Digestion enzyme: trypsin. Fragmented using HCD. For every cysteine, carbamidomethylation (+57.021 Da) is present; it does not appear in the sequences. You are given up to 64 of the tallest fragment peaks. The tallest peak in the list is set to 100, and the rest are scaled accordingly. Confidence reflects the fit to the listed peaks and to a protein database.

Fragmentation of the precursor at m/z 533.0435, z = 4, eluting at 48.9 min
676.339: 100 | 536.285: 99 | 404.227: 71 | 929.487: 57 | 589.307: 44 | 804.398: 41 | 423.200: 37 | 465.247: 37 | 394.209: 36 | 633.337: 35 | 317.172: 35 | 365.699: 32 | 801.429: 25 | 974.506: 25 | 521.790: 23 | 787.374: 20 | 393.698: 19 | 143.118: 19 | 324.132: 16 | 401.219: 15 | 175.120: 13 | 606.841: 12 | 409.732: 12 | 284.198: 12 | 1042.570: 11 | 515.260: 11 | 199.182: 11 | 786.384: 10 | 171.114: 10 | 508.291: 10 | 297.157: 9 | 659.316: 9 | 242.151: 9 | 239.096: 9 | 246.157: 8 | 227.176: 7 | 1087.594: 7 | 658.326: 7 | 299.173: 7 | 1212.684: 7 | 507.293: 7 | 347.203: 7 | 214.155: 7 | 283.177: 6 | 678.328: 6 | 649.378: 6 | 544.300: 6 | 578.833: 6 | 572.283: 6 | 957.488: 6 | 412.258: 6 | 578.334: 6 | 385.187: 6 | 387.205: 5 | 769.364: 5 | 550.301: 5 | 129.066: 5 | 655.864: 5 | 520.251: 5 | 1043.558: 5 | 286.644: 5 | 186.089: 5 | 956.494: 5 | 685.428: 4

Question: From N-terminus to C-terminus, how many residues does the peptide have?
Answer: 21 amino acid residues.

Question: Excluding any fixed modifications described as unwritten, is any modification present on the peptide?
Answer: Nope.

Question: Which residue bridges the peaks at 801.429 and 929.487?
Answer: The step is 128.058; glutamine (Q) has residue mass 128.059 and matches it.

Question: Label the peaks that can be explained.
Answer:
y1+ +R: 175.120
y2+ +A: 246.157
y3+ +T: 347.203
y4+ +G: 404.227
y6+ +GQ: 589.307
y7+ +S: 676.339
y8+ +Q: 804.398
y10+ +GI: 974.506
y11+ +L: 1087.594
y11++: 544.300
b3+ +DAH: 324.132
b4+ +V: 423.200
b5+ +L: 536.285
b6+ +P: 633.337
b6++: 317.172
b7++ +P: 365.699
b8+ +A: 801.429
b8++: 401.219
b9+ +Q: 929.487
b9++: 465.247
b10+ +I: 1042.570
b10++: 521.790
b11++ +L: 578.334
b12+ +G: 1212.684
b12++: 606.841
y5-NH3+: 515.260
y6-NH3+: 572.283
y6-NH3++: 286.644
y7-H2O+: 658.326
y7-NH3+: 659.316
y8-H2O+: 786.384
y8-NH3+: 787.374
y8-H2O++: 393.698
y10-H2O+: 956.494
y10-NH3+: 957.488
y13-H2O++: 655.864
a5+: 508.291
internal LG-CO: 143.118
internal LG: 171.114
internal GQ: 186.089
internal IL-CO: 199.182
internal QI-CO: 214.155
internal IL: 227.176
internal QI: 242.151
internal ILG: 284.198
internal PAQ: 297.157
internal GIQ: 299.173
internal PPAQ: 394.209
internal QILG: 412.258
internal PPAQI: 507.293
b11++ iso1: 578.833

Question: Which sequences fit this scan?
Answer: DAHVLPPAQILGIQSGQGTAR [high]

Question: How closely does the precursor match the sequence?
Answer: Taking 533.0420 as the calculated m/z, the error equals +2.8 ppm.

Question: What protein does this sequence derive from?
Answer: Protein cramped-like (CRAMP1, Q96RY5), residues 438 to 458.